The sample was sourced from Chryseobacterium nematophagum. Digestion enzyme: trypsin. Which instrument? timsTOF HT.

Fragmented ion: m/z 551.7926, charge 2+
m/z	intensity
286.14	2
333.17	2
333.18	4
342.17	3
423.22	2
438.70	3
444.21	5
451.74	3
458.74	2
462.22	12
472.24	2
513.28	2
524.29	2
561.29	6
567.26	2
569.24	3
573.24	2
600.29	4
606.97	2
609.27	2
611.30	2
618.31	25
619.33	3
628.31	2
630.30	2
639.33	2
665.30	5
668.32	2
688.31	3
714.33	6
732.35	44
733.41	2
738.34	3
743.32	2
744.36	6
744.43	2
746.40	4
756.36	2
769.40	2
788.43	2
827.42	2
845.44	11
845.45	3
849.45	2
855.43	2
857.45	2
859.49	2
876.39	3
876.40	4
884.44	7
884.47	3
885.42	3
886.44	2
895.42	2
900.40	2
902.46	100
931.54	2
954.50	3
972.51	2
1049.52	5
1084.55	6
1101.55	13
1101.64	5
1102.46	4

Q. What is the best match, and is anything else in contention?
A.
* SIGLNGVEGEK: 99%

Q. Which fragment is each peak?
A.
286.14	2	int(GVE)
333.17	2	?
333.18	4	y3+
342.17	3	int(GLNG)
423.22	2	y8++
438.70	3	?
444.21	5	y4-H2O+
451.74	3	?
458.74	2	?
462.22	12	y4+
472.24	2	?
513.28	2	?
524.29	2	b6-H2O+
561.29	6	y5+
567.26	2	?
569.24	3	?
573.24	2	?
600.29	4	y6-H2O+
606.97	2	?
609.27	2	?
611.30	2	?
618.31	25	y6+
619.33	3	?
628.31	2	?
630.30	2	?
639.33	2	?
665.30	5	?
668.32	2	?
688.31	3	?
714.33	6	?
732.35	44	y7+
733.41	2	?
738.34	3	?
743.32	2	?
744.36	6	?
744.43	2	?
746.40	4	?
756.36	2	?
769.40	2	?
788.43	2	?
827.42	2	b9+
845.44	11	y8+
845.45	3	?
849.45	2	?
855.43	2	?
857.45	2	?
859.49	2	?
876.39	3	?
876.40	4	?
884.44	7	y9-H2O+
884.47	3	?
885.42	3	y9-NH3+
886.44	2	?
895.42	2	?
900.40	2	?
902.46	100	y9+
931.54	2	?
954.50	3	?
972.51	2	?
1049.52	5	?
1084.55	6	?
1101.55	13	?
1101.64	5	?
1102.46	4	?

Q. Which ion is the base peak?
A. The peak at m/z 902.46 comes from y9+, that is, the last 9 residues (GLNGVEGEK), charge 1+.

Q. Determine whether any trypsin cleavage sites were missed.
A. No missed cleavages.